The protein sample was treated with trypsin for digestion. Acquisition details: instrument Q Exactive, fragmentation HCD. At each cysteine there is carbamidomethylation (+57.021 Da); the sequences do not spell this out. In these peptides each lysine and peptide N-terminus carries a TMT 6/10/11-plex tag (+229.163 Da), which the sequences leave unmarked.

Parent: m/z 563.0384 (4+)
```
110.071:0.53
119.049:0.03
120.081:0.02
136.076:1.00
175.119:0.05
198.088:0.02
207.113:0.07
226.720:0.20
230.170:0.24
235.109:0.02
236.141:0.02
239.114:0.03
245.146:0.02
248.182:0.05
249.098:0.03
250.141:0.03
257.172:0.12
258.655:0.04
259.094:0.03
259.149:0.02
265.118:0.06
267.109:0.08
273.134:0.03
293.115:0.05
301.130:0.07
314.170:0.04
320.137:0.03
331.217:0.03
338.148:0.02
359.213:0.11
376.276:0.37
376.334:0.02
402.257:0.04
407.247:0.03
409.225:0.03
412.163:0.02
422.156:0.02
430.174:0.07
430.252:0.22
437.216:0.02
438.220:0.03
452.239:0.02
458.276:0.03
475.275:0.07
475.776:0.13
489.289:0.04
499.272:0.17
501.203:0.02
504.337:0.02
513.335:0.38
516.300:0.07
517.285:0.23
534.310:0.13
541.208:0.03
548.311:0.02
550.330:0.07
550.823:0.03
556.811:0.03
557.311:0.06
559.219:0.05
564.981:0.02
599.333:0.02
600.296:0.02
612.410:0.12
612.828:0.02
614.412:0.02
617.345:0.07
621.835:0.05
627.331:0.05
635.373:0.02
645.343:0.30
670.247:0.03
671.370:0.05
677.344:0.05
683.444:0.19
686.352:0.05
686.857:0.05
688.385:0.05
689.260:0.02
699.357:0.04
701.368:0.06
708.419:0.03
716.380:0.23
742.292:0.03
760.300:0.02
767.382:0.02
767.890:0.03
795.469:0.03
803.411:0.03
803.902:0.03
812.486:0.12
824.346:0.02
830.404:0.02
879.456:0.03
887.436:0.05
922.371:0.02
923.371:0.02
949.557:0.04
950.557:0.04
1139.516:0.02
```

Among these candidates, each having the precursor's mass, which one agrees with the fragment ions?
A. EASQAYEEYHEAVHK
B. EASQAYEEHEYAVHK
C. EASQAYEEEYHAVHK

(A)
Ion types: b and y; matched: 16 for A, 13 for B and 13 for C.

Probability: 90%
What each peak is: 110.07 = immonium H, 136.08 = immonium Y, 207.11 = AY-CO internal, 230.17 = whole tag, 235.11 = AY internal, 239.11 = HE-CO internal, 249.10 = HE-H2O internal, 257.17 = y2^2+, 259.09 = EE internal, 265.12 = YE-CO internal, 267.11 = HE internal, 273.13 = YH-CO internal, 293.12 = YE internal, 301.13 = YH internal, 320.14 = HEA-H2O internal, 331.22 = a1, 338.15 = HEA internal, 359.21 = b1, 376.28 = y1, 402.26 = a2, 412.16 = EYH-H2O internal, 422.16 = YEE internal, 430.17 = EYH internal, 430.25 = b2, 437.22 = HEAV internal, 475.28 = y6^2+, 489.29 = a3, 499.27 = b3-H2O, 513.34 = y2, 517.29 = b3, 556.81 = y7^2+, 559.22 = EEYH internal, 612.41 = y3, 617.35 = a4, 627.33 = b4-H2O, 645.34 = b4, 677.34 = y9-NH3^2+, 683.44 = y4, 688.39 = a5, 699.36 = b5-NH3, 716.38 = b5, 767.38 = y10^2+, 767.89 = y10^2+ 13C, 795.47 = y5-NH3, 812.49 = y5, 879.46 = b6, 949.56 = y6, 950.56 = y6 13C